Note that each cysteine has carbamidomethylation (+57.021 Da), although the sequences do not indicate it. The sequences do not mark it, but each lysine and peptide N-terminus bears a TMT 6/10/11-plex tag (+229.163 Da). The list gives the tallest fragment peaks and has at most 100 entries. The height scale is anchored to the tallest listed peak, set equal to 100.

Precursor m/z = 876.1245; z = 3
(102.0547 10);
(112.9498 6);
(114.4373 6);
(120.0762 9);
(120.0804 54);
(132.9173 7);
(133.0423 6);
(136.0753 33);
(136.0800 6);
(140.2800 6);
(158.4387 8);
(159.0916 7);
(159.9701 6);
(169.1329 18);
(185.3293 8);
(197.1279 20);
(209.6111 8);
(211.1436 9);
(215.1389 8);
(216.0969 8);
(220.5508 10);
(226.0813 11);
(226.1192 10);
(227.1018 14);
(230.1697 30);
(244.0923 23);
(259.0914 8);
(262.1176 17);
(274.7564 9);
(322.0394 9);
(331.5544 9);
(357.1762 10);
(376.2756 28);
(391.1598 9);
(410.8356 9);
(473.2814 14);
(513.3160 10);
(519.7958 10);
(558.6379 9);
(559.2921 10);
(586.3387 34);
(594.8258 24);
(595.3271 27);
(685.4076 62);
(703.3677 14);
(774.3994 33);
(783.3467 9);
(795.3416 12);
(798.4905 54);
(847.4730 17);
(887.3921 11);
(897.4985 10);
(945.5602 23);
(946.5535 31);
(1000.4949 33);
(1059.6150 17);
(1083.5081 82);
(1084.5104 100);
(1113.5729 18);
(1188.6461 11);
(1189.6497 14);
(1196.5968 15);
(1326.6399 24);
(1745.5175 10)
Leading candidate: AGVEVLFNELEIPVEEYSFGR
ID confidence: 0.90
Other candidates: none in contention
Elemental formula: C118[13C]4H185N26[15N]O37 | Theoretical neutral mass: 2625.3529 Da | Cleavages seen: 9 of 20 | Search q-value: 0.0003 | Order not fixed by the main ion series: A1-E4, L10-E11, P13-V14, E15-R21
Peak assignments: imm. E 102.0547; imm. F 120.0804; imm. Y 136.0753; intact tag 230.1697; internal NEL 357.1762; internal FNE 391.1598; b4 586.3387; b5 685.4076; b6 798.4905; y7 887.3921; b7 945.5602; b8 1059.6150; y9 1083.5081; y9 isotope 1084.5104; b9 1188.6461; b9 isotope 1189.6497; y10 1196.5968

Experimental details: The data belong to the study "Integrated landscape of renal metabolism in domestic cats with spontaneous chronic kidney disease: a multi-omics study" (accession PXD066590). Taxon: Felis catus. Experimental condition: material: kidney cortex. Digestion was done with trypsin. Analysis was carried out on Orbitrap Fusion Lumos.